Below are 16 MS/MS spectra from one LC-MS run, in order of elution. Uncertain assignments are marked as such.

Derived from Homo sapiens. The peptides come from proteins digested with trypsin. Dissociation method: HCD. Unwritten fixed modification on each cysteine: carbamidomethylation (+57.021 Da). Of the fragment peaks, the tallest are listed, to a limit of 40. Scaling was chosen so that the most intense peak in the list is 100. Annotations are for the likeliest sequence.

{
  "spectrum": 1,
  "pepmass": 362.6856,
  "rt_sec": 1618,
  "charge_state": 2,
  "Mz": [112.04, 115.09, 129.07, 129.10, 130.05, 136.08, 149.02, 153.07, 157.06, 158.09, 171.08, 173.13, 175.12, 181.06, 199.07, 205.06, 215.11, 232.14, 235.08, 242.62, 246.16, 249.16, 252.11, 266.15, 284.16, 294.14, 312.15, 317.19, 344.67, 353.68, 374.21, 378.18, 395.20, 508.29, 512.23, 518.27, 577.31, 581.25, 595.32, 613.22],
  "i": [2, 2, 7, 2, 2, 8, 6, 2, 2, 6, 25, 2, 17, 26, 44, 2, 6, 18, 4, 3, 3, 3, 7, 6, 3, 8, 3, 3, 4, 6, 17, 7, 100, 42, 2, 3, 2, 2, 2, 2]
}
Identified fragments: 175.12 = y1 +R | 232.14 = y2 +G | 395.20 = y3 +Y | 508.29 = y4 +I | 595.32 = y5 +S | 130.05 = b1 +[Acetyl]-S | 158.09 = y1-NH3 | 215.11 = y2-NH3 | 378.18 = y3-NH3 | 577.31 = y5-H2O | 199.07 = b2-H2O | 312.15 = b3-H2O | 353.68 = prec-H2O++ | 136.08 = immonium Y
Shortlist:
  [Acetyl]-SSIYGR, 98%

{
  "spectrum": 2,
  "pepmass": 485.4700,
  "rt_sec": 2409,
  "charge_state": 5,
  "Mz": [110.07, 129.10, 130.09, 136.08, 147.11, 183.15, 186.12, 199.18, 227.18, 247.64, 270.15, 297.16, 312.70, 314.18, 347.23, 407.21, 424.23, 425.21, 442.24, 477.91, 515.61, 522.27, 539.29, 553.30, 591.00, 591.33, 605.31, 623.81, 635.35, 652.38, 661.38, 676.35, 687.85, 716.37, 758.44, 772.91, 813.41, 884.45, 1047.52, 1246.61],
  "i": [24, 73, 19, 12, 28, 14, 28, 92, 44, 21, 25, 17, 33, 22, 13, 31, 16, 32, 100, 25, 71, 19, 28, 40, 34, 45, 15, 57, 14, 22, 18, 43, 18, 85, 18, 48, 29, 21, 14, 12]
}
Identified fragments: 147.11 = y1 +K | 347.23 = y3 +SI | 605.31 = y5 +EE | 676.35 = y6 +A | 813.41 = y7 +H | 407.21 = y7++ | 884.45 = y8 +A | 1047.52 = y9 +Y | 1246.61 = y12 +GAA | 623.81 = y12++ | 687.85 = y13++ +K | 716.37 = y14++ +G | 477.91 = y14+++ | 772.91 = y15++ +I | 515.61 = y15+++ | 553.30 = y16+++ +I | 591.00 = y17+++ +L | 314.18 = b3 +NAK | 442.24 = b4 +Q | 539.29 = b5 +P | 270.15 = b5++ | 652.38 = b6 +L | 129.10 = y1-H2O | 130.09 = y1-NH3 | 297.16 = b3-NH3 | 424.23 = b4-H2O | 425.21 = b4-NH3 | 522.27 = b5-NH3 | 635.35 = b6-NH3 | 186.12 = int GK | 199.18 = int LL-CO | 227.18 = int LL | 110.07 = immonium H | 136.08 = immonium Y | 591.33 = y17+++ 13C
Shortlist:
  NAKQPLLIIGKGAAYAHAEESIK picked at isotope +1, 90%

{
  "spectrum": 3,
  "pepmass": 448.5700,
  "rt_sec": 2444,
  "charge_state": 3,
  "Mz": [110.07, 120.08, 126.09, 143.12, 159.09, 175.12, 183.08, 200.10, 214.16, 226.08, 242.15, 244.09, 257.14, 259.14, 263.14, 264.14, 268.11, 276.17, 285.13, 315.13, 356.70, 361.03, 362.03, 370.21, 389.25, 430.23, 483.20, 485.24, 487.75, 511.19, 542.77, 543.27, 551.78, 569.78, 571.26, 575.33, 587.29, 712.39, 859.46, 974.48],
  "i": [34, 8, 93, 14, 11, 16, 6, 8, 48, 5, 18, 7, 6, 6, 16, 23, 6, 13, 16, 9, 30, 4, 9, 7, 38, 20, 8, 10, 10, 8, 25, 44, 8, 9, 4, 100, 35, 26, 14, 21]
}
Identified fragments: 175.12 = y1 +R | 276.17 = y2 +T | 389.25 = y3 +L | 575.33 = y4 +W | 712.39 = y5 +H | 356.70 = y5++ | 859.46 = y6 +F | 430.23 = y6++ | 974.48 = y7 +D | 487.75 = y7++ | 551.78 = y8++ +Q | 587.29 = y9++ +A | 242.15 = b2 +[Acetyl]-KA | 370.21 = b3 +Q | 485.24 = b4 +D | 259.14 = y2-NH3 | 542.77 = y8-H2O++ | 543.27 = y8-NH3++ | 143.12 = a1 | 214.16 = a2 | 200.10 = int AQ | 244.09 = int QD | 257.14 = int FH-CO | 285.13 = int FH | 315.13 = int AQD | 110.07 = immonium H | 120.08 = immonium F | 159.09 = immonium W
Shortlist:
  [Acetyl]-KAQDFHWLTR, 90%

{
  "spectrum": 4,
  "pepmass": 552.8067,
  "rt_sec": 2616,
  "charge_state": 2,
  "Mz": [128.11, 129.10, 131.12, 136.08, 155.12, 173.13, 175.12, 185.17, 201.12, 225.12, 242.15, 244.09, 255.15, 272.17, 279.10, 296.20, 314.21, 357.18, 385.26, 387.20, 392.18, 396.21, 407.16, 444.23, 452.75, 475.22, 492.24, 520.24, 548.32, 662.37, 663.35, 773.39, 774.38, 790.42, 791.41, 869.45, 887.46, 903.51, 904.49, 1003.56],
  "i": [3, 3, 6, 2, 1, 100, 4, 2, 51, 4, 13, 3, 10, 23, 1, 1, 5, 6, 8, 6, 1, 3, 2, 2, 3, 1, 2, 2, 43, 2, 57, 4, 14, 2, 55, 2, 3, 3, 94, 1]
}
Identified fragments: 175.12 = y1 +R | 272.17 = y2 +P | 385.26 = y3 +L | 548.32 = y4 +Y | 663.35 = y5 +N[Deamidated] | 791.41 = y6 +Q | 396.21 = y6++ | 904.49 = y7 +L | 452.75 = y7++ | 1003.56 = y8 +V | 201.12 = b2 +TV | 314.21 = b3 +L | 255.15 = y2-NH3 | 774.38 = y6-NH3 | 887.46 = y7-NH3 | 444.23 = y7-NH3++ | 296.20 = b3-H2O | 173.13 = a2 | 242.15 = int LQ | 244.09 = int QN[Deamidated] | 279.10 = int N[Deamidated]Y | 357.18 = int LQN[Deamidated] | 392.18 = int N[Deamidated]YL | 407.16 = int QN[Deamidated]Y | 520.24 = int LQN[Deamidated]Y | 136.08 = immonium Y
Shortlist:
  TVLQN[Deamidated]YLPR, 99%

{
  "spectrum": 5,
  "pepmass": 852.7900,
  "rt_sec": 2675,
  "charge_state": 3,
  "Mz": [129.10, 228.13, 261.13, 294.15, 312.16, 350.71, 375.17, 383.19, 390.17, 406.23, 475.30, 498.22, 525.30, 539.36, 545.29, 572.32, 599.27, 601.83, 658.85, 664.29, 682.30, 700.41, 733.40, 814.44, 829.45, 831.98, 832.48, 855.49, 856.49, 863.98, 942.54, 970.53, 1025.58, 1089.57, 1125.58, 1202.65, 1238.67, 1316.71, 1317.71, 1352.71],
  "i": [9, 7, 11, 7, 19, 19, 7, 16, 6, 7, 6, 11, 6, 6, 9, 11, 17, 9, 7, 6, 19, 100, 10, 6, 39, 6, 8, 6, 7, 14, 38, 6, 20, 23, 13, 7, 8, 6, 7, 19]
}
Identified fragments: 475.30 = y4 | 700.41 = y6 +PQ | 350.71 = y6++ | 829.45 = y7 +E | 942.54 = y8 +I | 129.10 = y1-H2O | 406.23 = y7-H2O++ | 312.16 = b3-NH3 | 383.19 = b4-NH3 | 498.22 = b5-NH3 | 599.27 = b6-NH3 | 1125.58 = b11-NH3 | 1238.67 = b12-NH3 | 1352.71 = b13-H2O | 733.40 = b14-H2O++
Shortlist:
  QSLADTTKPSLIN[Deamidated]IMIEPQATRK, 35%
  Q[Deamidated]SLADTTKPSLINIMIEPQATRK, 20%
The site of the modification is ambiguous.

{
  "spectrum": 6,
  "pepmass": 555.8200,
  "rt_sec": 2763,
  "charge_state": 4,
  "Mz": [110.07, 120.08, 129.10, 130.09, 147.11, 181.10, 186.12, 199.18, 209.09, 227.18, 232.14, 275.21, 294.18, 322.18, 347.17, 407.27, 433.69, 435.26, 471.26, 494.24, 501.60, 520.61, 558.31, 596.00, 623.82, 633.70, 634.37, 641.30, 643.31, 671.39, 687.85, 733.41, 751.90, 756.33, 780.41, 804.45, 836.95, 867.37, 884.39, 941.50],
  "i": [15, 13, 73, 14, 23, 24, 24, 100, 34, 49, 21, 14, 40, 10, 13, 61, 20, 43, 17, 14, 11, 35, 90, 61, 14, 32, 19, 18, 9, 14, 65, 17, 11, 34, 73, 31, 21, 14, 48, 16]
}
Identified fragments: 147.11 = y1 +K | 275.21 = y2 +K | 733.41 = y6 | 804.45 = y7 +A | 941.50 = y8 +H | 471.26 = y8++ | 623.82 = y11++ +AYA | 687.85 = y13++ +GA | 751.90 = y14++ +K | 501.60 = y14+++ | 780.41 = y15++ +G | 520.61 = y15+++ | 836.95 = y16++ +I | 558.31 = y16+++ | 596.00 = y17+++ +I | 633.70 = y18+++ +L | 671.39 = y19+++ +L | 209.09 = b2 +[Gln->pyro-Glu]-QP | 322.18 = b3 +L | 435.26 = b4 +L | 129.10 = y1-H2O | 130.09 = y1-NH3 | 181.10 = a2 | 294.18 = a3 | 407.27 = a4 | 186.12 = int GK | 199.18 = int LL-CO | 227.18 = int LL | 110.07 = immonium H
Shortlist:
  [Gln->pyro-Glu]-QPLLIIGKGAAYAHAEESIKK, 90%

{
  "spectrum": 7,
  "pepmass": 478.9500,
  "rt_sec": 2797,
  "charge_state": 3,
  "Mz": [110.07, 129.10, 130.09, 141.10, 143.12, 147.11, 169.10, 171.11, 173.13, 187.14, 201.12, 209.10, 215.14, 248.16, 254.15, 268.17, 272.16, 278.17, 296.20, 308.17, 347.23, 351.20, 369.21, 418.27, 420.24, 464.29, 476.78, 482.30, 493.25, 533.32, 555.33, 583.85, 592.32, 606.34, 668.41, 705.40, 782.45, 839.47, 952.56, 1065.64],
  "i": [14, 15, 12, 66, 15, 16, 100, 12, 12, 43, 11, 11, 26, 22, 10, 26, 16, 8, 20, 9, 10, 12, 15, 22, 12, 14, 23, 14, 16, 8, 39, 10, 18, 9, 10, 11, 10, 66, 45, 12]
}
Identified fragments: 147.11 = y1 +K | 248.16 = y2 +T | 347.23 = y3 +V | 418.27 = y4 +A | 555.33 = y5 +H | 278.17 = y5++ | 668.41 = y6 +I | 782.45 = y7 +N | 839.47 = y8 +G | 420.24 = y8++ | 952.56 = y9 +L | 476.78 = y9++ | 1065.64 = y10 +L | 533.32 = y10++ | 583.85 = y11++ +T | 169.10 = b2 +PA | 268.17 = b3 +V | 369.21 = b4 +T | 482.30 = b5 +L | 129.10 = y1-H2O | 130.09 = y1-NH3 | 201.12 = y4-NH3++ | 351.20 = b4-H2O | 464.29 = b5-H2O | 141.10 = a2 | 143.12 = int AV-CO | 171.11 = int AV | 187.14 = int TL-CO | 209.10 = int HA | 215.14 = int TL | 254.15 = int AVT-H2O | 272.16 = int AVT | 308.17 = int HAV | 110.07 = immonium H
Shortlist:
  PAVTLLGNIHAVTK picked at isotope +1, 90%

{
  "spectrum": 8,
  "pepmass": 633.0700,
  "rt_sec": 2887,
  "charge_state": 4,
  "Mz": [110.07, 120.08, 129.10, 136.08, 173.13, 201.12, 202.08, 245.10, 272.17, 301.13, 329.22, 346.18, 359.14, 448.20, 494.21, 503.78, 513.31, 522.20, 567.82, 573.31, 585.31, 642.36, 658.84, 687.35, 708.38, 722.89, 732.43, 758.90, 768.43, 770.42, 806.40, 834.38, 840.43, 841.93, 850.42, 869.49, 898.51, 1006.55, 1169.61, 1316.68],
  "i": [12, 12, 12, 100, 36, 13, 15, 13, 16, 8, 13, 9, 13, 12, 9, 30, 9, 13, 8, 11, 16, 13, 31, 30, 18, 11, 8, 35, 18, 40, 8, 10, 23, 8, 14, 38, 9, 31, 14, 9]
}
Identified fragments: 272.17 = y2 +PR | 513.31 = y4 +QL | 642.36 = y5 +E | 770.42 = y6 +Q | 869.49 = y7 +V | 1006.55 = y8 +H | 503.78 = y8++ | 1169.61 = y9 +Y | 585.31 = y9++ | 1316.68 = y10 +F | 658.84 = y10++ | 708.38 = y11++ +V | 758.90 = y12++ +T | 840.43 = y13++ +Y | 329.22 = b3 +KSL | 573.31 = b5 +PM[Oxidation] | 687.35 = b6 +N | 850.42 = b7 +Y | 173.13 = int SL-CO | 201.12 = int SL | 245.10 = int PM[Oxidation] | 301.13 = int YH | 359.14 = int PM[Oxidation]N | 448.20 = int FYH | 522.20 = int PM[Oxidation]NY | 110.07 = immonium H | 120.08 = immonium F | 136.08 = immonium Y
Shortlist:
  KSLPM[Oxidation]NYYTVFYHVQEQLPR, 99%

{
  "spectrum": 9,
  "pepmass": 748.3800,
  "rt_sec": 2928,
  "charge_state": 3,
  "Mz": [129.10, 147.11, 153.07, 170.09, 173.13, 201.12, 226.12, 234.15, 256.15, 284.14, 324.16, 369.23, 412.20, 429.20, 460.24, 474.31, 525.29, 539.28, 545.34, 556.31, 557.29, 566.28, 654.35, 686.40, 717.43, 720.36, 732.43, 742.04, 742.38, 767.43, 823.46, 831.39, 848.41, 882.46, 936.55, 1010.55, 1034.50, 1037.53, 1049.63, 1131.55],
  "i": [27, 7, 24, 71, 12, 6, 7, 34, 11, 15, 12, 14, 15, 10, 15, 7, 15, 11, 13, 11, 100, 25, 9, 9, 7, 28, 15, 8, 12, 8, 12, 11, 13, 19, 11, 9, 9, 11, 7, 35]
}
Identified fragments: 147.11 = y1 +K | 234.15 = y2 +S | 460.24 = y4 +PE | 557.29 = y5 +P | 720.36 = y6 +Y | 848.41 = y7 +Q | 1034.50 = y8 +W | 1131.55 = y9 +P | 566.28 = y9++ | 129.10 = y1-H2O | 539.28 = y5-H2O | 831.39 = y7-NH3 | 742.38 = prec-H2O+++ | 256.15 = int PW-CO | 284.14 = int PW | 324.16 = int PPE | 412.20 = int PWQ
Shortlist:
  [Acetyl]-QLLEELDKTPWQYPPESK, 90%

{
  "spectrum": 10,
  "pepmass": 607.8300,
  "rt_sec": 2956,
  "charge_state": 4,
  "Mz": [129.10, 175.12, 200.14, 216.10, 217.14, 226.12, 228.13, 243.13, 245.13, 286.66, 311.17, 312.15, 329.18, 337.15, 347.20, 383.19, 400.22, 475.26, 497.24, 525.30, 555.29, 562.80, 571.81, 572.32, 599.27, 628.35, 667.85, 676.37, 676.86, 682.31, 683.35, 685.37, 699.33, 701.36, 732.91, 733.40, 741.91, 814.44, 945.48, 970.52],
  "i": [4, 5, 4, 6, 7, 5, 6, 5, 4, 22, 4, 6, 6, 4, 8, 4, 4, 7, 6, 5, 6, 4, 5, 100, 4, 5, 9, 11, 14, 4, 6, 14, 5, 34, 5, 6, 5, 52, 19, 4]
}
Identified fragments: 175.12 = y1 +R | 347.20 = y3 +AT | 475.26 = y4 +Q | 572.32 = y5 +P | 286.66 = y5++ | 701.36 = y6 +E | 814.44 = y7 +I | 945.48 = y8 +M | 216.10 = b2 +QS | 329.18 = b3 +L | 400.22 = b4 +A | 571.81 = b11++ | 628.35 = b12++ +I | 685.37 = b13++ +N | 741.91 = b14++ +I | 555.29 = y5-NH3 | 683.35 = y6-H2O | 311.17 = b3-H2O | 312.15 = b3-NH3 | 383.19 = b4-NH3 | 497.24 = b5-H2O | 599.27 = b6-NH3 | 699.33 = b7-H2O | 562.80 = b11-H2O++ | 676.37 = b13-H2O++ | 676.86 = b13-NH3++ | 732.91 = b14-H2O++ | 733.40 = b14-NH3++ | 200.14 = int IN-CO | 217.14 = int IM-CO | 226.12 = int PQ | 228.13 = int IN | 243.13 = int IE | 245.13 = int IM | 525.30 = int PSLIN
Shortlist:
  QSLADTTKPSLINIMIEPQATR picked at isotope +1, 90%

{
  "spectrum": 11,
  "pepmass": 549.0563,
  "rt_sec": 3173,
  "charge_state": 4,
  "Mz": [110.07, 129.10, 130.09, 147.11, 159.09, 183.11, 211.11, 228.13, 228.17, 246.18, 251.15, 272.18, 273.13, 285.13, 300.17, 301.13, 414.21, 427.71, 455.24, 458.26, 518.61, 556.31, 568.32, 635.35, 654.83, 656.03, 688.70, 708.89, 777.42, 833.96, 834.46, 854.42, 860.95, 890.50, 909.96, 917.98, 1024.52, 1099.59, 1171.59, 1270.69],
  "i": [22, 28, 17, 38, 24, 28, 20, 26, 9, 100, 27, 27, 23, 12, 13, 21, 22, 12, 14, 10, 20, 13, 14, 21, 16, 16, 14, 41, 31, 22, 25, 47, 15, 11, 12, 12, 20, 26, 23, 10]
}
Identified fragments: 147.11 = y1 +K | 246.18 = y2 +V | 458.26 = y4 +PD | 1099.59 = y9 | 635.35 = y11++ +GL | 708.89 = y12++ +F | 777.42 = y13++ +H | 518.61 = y13+++ | 833.96 = y14++ +L | 556.31 = y14+++ | 890.50 = y15++ +I | 656.03 = y16+++ +W | 228.13 = b2 +LN | 414.21 = b3 +W | 129.10 = y1-H2O | 130.09 = y1-NH3 | 228.17 = y2-H2O | 211.11 = b2-NH3 | 251.15 = int LH | 272.18 = int WI-CO | 273.13 = int NW-CO | 285.13 = int HF | 300.17 = int WI | 301.13 = int NW | 455.24 = int LHFG | 110.07 = immonium H | 159.09 = immonium W | 834.46 = y14++ 13C
Shortlist:
  LNWILHFGLPPRYQPDVK, 99%

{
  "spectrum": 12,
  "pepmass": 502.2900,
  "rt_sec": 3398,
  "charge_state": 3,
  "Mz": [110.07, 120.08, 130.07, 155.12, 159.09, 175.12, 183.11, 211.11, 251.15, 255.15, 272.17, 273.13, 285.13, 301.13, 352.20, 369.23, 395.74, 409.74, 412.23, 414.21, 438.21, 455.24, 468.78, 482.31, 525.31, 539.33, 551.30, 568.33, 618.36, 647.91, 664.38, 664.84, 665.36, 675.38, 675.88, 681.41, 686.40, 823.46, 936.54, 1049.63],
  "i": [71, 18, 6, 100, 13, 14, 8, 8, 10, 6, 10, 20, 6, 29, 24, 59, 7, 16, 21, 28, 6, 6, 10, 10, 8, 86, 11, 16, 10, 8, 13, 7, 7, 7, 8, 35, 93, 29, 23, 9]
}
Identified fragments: 175.12 = y1 +R | 272.17 = y2 +P | 369.23 = y3 +P | 482.31 = y4 +L | 539.33 = y5 +G | 686.40 = y6 +F | 823.46 = y7 +H | 412.23 = y7++ | 936.54 = y8 +L | 468.78 = y8++ | 1049.63 = y9 +I | 525.31 = y9++ | 618.36 = y10++ +W | 675.38 = y11++ +N | 255.15 = y2-NH3 | 352.20 = y3-NH3 | 438.21 = b3-H2O | 551.30 = b4-H2O | 664.38 = b5-H2O | 665.36 = b5-NH3 | 251.15 = int LH | 273.13 = int NW-CO | 285.13 = int HF | 301.13 = int NW | 414.21 = int NWI | 455.24 = int LHFG | 110.07 = immonium H | 120.08 = immonium F | 159.09 = immonium W | 675.88 = y11++ 13C
Shortlist:
  [Acetyl]-LNWILHFGLPPR, 90%

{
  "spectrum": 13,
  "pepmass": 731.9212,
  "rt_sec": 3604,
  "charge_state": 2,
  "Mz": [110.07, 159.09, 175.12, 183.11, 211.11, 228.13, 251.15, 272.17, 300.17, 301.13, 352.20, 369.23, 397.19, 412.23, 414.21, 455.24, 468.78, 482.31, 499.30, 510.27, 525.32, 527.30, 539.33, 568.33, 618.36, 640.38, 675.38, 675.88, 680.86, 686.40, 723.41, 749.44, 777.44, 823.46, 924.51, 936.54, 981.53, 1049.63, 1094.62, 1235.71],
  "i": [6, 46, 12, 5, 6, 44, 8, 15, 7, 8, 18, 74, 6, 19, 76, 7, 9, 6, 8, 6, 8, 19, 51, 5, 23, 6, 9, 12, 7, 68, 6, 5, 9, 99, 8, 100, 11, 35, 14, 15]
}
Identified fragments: 175.12 = y1 +R | 272.17 = y2 +P | 369.23 = y3 +P | 482.31 = y4 +L | 539.33 = y5 +G | 686.40 = y6 +F | 823.46 = y7 +H | 412.23 = y7++ | 936.54 = y8 +L | 468.78 = y8++ | 1049.63 = y9 +I | 525.32 = y9++ | 1235.71 = y10 +W | 618.36 = y10++ | 675.38 = y11++ +N | 228.13 = b2 +LN | 414.21 = b3 +W | 527.30 = b4 +I | 640.38 = b5 +L | 777.44 = b6 +H | 924.51 = b7 +F | 981.53 = b8 +G | 1094.62 = b9 +L | 352.20 = y3-NH3 | 211.11 = b2-NH3 | 397.19 = b3-NH3 | 510.27 = b4-NH3 | 499.30 = a4 | 749.44 = a6 | 723.41 = prec-NH3++ | 251.15 = int LH | 300.17 = int WI | 301.13 = int NW | 455.24 = int LHFG | 110.07 = immonium H | 159.09 = immonium W | 675.88 = y11++ 13C
Shortlist:
  LNWILHFGLPPR, 99%

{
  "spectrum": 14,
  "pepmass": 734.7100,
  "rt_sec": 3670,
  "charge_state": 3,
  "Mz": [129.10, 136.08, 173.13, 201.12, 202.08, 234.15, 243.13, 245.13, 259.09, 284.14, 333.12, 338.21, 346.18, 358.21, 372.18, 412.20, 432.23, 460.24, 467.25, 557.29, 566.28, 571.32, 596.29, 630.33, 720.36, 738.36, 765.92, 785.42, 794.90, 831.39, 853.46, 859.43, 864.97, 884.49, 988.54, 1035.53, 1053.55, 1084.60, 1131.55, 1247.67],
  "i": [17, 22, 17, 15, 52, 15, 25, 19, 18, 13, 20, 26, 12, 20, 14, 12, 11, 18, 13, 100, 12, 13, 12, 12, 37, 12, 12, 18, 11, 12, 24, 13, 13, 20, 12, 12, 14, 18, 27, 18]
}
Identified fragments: 234.15 = y2 +SK | 460.24 = y4 +PE | 557.29 = y5 +P | 720.36 = y6 +Y | 1131.55 = y9 +PWQ | 566.28 = y9++ | 738.36 = y12++ +DKT | 794.90 = y13++ +L | 859.43 = y14++ +E | 129.10 = y1-H2O | 831.39 = y7-NH3 | 338.21 = b3-NH3 | 467.25 = b4-NH3 | 596.29 = b5-NH3 | 1053.55 = b9-NH3 | 243.13 = int LE | 259.09 = int EE | 284.14 = int PW | 372.18 = int LEE | 412.20 = int PWQ | 136.08 = immonium Y
Shortlist:
  QLLEELDKTPWQYPPESK picked at isotope +1, 60%
  Q[Deamidated]LLEELDKTPWQYPPESK, 25%
The 1 Da shift has two readings: isotope or deamidation.

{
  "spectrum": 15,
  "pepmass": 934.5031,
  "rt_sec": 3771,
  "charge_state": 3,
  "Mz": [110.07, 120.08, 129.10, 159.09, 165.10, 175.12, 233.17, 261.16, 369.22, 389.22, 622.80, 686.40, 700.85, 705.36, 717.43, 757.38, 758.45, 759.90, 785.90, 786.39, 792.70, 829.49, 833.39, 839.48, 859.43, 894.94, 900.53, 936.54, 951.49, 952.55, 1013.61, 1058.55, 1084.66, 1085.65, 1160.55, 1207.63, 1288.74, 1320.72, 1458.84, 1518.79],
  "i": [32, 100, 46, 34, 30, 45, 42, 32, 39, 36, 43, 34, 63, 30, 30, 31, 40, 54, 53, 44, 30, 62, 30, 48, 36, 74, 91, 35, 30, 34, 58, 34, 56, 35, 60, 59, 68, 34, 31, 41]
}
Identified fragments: 175.12 = y1 +R | 758.45 = y7 | 829.49 = y8 +A | 900.53 = y9 +A | 1013.61 = y10 +I | 1084.66 = y11 +A | 1288.74 = y13 +GF | 1458.84 = y15 +GL | 622.80 = b12++ | 700.85 = b14++ +VG | 757.38 = b15++ +L | 785.90 = b16++ +G | 859.43 = b17++ +F | 894.94 = b18++ +A | 951.49 = b19++ +I | 389.22 = int LGFA | 110.07 = immonium H | 120.08 = immonium F
Shortlist:
  HRLDAGTFGTMGVGLGFAIAAAVVAKDR, 90%

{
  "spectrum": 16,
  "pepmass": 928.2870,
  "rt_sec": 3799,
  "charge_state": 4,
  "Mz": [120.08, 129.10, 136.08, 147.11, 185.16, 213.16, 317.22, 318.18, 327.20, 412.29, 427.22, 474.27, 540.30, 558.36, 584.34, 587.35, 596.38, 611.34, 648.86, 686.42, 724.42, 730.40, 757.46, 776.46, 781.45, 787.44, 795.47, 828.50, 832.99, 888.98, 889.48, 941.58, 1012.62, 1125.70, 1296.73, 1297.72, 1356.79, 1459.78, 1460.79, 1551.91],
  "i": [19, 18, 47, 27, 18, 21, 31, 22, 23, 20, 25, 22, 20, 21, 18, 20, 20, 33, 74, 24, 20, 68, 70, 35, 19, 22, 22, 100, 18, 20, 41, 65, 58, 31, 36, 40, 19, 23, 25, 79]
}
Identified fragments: 147.11 = y1 +K | 317.22 = y3 +GI | 558.36 = y5 +QL | 686.42 = y6 +Q | 757.46 = y7 +A | 828.50 = y8 +A | 941.58 = y9 +I | 1012.62 = y10 +A | 1125.70 = y11 +I | 1551.91 = y15 | 776.46 = y15++ | 832.99 = y16++ +I | 213.16 = b2 +VI | 596.38 = b6 | 584.34 = b11++ | 1296.73 = b12 +E | 648.86 = b12++ | 1459.78 = b13 +Y | 730.40 = b13++ | 888.98 = b16++ +IFG | 129.10 = y1-H2O | 412.29 = y4-H2O | 185.16 = a2 | 318.18 = int IFG | 327.20 = int GIVG | 427.22 = int PVTE | 540.30 = int PVTEI | 611.34 = int PVTEIA | 120.08 = immonium F | 136.08 = immonium Y | 889.48 = b16++ 13C | 1460.79 = b13 13C
Shortlist:
  VIAQALKTQDVEYIFGIVGIPVTEIAIAAQQLGIK, 99%